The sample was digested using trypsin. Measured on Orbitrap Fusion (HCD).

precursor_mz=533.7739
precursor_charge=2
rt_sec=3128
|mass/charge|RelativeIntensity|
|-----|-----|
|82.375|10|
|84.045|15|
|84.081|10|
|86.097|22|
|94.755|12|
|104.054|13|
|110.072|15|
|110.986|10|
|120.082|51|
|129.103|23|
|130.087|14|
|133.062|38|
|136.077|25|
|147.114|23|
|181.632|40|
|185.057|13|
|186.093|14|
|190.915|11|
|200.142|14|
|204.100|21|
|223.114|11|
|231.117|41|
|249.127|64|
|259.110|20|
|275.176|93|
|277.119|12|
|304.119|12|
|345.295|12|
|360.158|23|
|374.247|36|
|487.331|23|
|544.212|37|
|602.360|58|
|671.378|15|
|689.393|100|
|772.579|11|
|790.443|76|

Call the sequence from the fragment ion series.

The precursor sits at m/z 533.7739 with charge 2+, so the neutral mass is 1065.533 Da.

The y series is read from the C-terminus and starts from water plus a proton (19.018):
y1 147.114: +128.096 = K
y ion 275.176: +128.062 = perhaps Q, or A + G (order unknown)
y ion 374.247: +99.071 = V
y ion 487.331: +113.084 = L/I
y ion 602.360: +115.029 = D
y ion 689.393: +87.033 = S
y ion 790.443: +101.050 = T
From the end of the y ladder to the whole peptide (MH+): 276.10 = perhaps E + F, or E + M(+15.99) (order unknown)

Sequence with mass gaps: <276.10>TSDLV<128.062>K. Mass does not tell L from I, so L stands for either.

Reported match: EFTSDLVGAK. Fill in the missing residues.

The gap of 276.10 is EF, calculated 276.111.
The gap of 128.062 is GA, calculated 128.059.
The peptide's calculated mass is 1065.534 Da.

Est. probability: 0.99
Peak assignments:
y7: 689.393
y3: 275.176
y8: 790.443
a2: 249.127
y6: 602.360
imm. F: 120.082
y4: 374.247
y1-H2O: 129.103
y5: 487.331
b3-H2O: 360.158
y1: 147.114
imm. L/I: 86.097
b2-H2O: 259.110
imm. E-H2O: 84.045
y7-H2O: 671.378
y2-H2O: 200.142
y1-NH3: 130.087
internal TSD: 304.119
imm. K-NH3: 84.081